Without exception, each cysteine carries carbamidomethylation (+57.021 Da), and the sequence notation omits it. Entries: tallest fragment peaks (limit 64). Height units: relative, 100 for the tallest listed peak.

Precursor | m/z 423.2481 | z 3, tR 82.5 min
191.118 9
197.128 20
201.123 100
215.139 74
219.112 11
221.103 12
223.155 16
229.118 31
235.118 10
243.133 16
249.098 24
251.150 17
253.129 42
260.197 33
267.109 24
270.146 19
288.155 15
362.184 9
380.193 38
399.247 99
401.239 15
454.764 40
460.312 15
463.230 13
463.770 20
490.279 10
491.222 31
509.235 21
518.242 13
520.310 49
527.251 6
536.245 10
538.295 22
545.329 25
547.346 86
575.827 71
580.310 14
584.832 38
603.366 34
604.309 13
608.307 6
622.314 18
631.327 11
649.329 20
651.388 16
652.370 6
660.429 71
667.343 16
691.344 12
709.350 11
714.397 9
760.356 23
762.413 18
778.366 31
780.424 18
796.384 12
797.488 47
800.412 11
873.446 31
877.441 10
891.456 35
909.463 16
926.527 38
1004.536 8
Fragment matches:
ion	m/z
y2 +IK	260.197
y4 +SL	460.312
y5 +S	547.346
y6 +I	660.429
y7 +H	797.488
y7^2	399.247
y8 +E	926.527
y8^2	463.770
y9^2 +I	520.310
y10^2 +Q(deam)	584.832
b2 +VQ(deam)	229.118
b5 +IEH	608.307
y8-18^2	454.764
y10-18^2	575.827
b8-18	877.441
a2	201.123
a5	580.310
int(Q(deam)I-28)	215.139
int(HI-28)	223.155
int(Q(deam)I)	243.133
int(EH-18)	249.098
int(HI)	251.150
int(EH)	267.109
int(ISS-18)	270.146
int(ISS)	288.155
int(IEH-18)	362.184
int(IEH)	380.193
int(ISSL)	401.239
int(Q(deam)IEH)	509.235
Proposed sequence: VQ(deam)IEHISSLIK [almost certain]
Calculated monoisotopic mass: 1266.7184 Da
Precursor error: +3.2 ppm
Intensity explained: 64%
Residues the ladder does not order: S8-L9, I10-K11

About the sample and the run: The sample was taken from Homo sapiens. Conditions of this sample: run type: fraction series; material: cell lysate tryptic digest; method: 2D SCX-RP UHPLC-MS/MS, long gradients; fraction: SCX 50 mM salt step. Proteolysis: trypsin. MS2 fragmentation method: HCD.